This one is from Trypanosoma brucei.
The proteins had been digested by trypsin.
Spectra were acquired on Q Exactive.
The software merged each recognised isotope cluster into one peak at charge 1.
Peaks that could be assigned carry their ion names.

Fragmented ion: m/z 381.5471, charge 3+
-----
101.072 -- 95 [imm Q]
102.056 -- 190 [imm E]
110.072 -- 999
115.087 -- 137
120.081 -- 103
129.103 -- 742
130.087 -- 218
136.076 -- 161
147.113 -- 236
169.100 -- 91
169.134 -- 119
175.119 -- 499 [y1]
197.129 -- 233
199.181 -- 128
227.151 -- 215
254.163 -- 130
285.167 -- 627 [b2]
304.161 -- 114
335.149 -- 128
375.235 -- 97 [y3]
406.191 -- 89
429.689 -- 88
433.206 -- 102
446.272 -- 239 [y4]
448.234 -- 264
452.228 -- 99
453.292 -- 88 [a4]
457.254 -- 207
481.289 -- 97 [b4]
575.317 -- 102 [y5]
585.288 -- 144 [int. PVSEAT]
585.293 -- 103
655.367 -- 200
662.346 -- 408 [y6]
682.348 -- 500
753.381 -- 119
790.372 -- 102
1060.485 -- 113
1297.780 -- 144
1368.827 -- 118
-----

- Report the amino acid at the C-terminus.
  It is arginine (R).

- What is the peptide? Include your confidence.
  #1 RQPVSEATVR: very strong, 99%